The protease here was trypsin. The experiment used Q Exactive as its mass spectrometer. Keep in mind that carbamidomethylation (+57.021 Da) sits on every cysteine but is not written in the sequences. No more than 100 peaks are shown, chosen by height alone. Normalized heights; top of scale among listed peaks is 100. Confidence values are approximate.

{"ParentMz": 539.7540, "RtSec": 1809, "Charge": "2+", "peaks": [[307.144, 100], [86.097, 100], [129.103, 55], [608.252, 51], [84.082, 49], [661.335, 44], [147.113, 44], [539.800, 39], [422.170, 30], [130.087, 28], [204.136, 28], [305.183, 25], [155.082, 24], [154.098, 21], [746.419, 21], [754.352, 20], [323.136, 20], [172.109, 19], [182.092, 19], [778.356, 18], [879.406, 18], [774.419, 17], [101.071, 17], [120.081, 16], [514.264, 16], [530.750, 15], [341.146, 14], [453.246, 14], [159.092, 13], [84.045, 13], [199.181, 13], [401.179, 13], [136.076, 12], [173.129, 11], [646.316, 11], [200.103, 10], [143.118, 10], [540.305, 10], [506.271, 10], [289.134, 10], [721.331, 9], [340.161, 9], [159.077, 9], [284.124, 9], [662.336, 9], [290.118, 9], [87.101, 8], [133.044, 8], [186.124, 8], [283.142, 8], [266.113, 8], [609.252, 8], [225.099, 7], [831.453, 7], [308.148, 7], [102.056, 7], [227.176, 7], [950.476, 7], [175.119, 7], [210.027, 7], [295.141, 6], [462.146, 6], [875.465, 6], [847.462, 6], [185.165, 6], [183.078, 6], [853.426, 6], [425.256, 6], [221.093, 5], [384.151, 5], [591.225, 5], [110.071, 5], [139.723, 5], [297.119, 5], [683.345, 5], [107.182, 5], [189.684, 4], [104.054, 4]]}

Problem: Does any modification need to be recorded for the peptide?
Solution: No modification to report.

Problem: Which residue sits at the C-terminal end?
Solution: The residue is lysine (K).

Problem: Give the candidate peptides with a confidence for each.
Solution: QATGIWDCK
P(correct): 99%

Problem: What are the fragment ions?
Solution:
Q-NH3 immonium: 84.05
K-NH3 immonium: 84.08
L/I immonium: 86.10
L/I immonium isotope: 87.10
a(1)+: 101.07
y(1)-H2O+: 129.10
y(1)-NH3+: 130.09
C(cam) immonium: 133.04
y(1)+: 147.11
int(TG): 159.08
W immonium: 159.09
a(2)+: 172.11
b(2)-H2O+: 182.09
b(2)-NH3+: 183.08
b(2)+: 200.10
b(3)-H2O+: 283.14
b(3)-NH3+: 284.12
y(2)-H2O+: 289.13
y(2)-NH3+: 290.12
y(2)+: 307.14
y(2)+ isotope: 308.15
b(4)-H2O+: 340.16
b(4)-NH3+: 341.15
y(3)+: 422.17
b(5)-H2O+: 453.25
int(WDC): 462.15
p-H2O++: 530.75
y(4)-NH3+: 591.23
y(4)+: 608.25
y(4)+ isotope: 609.25
y(5)+: 721.33
b(7)-H2O+: 754.35
y(6)+: 778.36
y(7)+: 879.41
Likely interfering peptide: REDIFITGK (2+), giving y(2)+ 204.14, y(3)+ 305.18, b(3)+ 401.18, b(4)+ 514.26, b(5)+ 661.34, b(6)+ 774.42, b(7)+ 875.47